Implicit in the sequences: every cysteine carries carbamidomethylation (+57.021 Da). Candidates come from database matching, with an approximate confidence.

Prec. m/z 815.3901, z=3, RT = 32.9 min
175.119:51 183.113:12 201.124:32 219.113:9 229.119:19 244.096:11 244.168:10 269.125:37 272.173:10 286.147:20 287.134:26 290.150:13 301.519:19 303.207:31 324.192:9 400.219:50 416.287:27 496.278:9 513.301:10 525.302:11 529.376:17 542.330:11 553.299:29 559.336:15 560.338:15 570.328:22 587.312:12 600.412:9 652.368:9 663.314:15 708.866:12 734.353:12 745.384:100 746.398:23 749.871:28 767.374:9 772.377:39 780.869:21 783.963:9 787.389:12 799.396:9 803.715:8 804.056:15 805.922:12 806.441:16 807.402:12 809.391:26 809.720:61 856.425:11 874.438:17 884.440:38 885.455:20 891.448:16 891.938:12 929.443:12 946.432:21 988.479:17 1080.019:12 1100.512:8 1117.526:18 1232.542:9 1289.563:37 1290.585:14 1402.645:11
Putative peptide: ERFTEAPDRLESEPAEFHQR
Estimated confidence: very strong
Chemical formula: C105H158N32O36
Calculated mass: 2443.1516 Da
Explained intensity: 36%
Backbone bonds with an ion: 11 of 19
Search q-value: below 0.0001
Species: Streptomyces peucetius
Neutral mass: 2443.148 Da
Fragment matches:
ion	m/z
y1	175.119
b2-NH3	269.125
b2	286.147
y4	587.312
b5	663.314
b6	734.353
y12 2+	749.871
y19 3+	772.377
b13 2+	780.869
y6	787.389
y13 2+	807.402
p-H2O 3+	809.391
p-NH3 3+	809.720
y7	884.440
y15 2+	891.448
b16 2+	929.443
b8	946.432
y18 2+	1080.019
y9	1100.512

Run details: Sample from Streptomyces peucetius subsp. caesius. The protease used was trypsin. Mass spectrometer: Q Exactive HF. Fragmentation method: HCD.